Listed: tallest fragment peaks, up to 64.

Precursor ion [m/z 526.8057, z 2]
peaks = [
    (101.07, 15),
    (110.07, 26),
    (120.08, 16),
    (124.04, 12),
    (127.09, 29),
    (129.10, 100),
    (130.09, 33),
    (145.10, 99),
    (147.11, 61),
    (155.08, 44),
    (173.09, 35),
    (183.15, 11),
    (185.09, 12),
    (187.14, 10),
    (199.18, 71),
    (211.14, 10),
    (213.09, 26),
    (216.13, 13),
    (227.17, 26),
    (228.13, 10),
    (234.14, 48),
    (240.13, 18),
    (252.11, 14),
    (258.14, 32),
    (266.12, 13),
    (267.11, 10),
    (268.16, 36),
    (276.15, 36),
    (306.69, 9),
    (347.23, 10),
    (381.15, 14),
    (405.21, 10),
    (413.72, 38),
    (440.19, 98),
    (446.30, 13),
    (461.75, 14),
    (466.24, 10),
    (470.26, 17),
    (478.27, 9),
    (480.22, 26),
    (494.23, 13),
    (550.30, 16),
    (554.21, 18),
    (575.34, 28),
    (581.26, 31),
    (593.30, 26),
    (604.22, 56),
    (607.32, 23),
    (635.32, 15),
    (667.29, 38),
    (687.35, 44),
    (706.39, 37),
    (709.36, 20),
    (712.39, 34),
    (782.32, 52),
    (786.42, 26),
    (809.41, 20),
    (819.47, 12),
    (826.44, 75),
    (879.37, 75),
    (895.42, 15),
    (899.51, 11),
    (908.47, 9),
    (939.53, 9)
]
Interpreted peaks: 147.11 is y1 +K; 234.14 is y2 +S; 347.23 is y3 +L; 446.30 is y4 +V; 575.34 is y5 +E; 712.39 is y6 +H; 826.44 is y7 +N; 413.72 is y7++; 939.53 is y8 +I; 470.26 is y8++; 227.17 is b2 +LI; 478.27 is b4 +NH; 607.32 is b5 +E; 706.39 is b6 +V; 819.47 is b7 +L; 129.10 is y1-H2O; 130.09 is y1-NH3; 216.13 is y2-H2O; 809.41 is y7-NH3; 405.21 is y7-NH3++; 461.75 is y8-NH3++; 199.18 is a2; 381.15 is internal NHE; 480.22 is internal NHEV; 494.23 is internal INHE; 110.07 is imm. H
Call: LINHEVLSK (0.99)
PTMs: none
Monoisotopic mass: 1051.6026 Da
Precursor mass error: -5.5 ppm
Explained intensity: 43%
Bonds covered: 8 of 8
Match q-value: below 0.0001
From protein: Anthranilate phosphoribosyltransferase (trpD, A5FA70)
Location: 8-16
Protein's organism: Flavobacterium johnsoniae
Precursor neutral mass: 1051.597 Da

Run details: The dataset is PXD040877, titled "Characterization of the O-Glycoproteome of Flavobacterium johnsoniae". The analysed material came from Flavobacterium johnsoniae UW101. Sample conditions: strain: UW101; material: soluble fraction; extract: SDS-PAGE gel bands, trypsin digest. The peptides come from proteins digested with trypsin. The mass spectrometer used for acquisition was Orbitrap Fusion Lumos.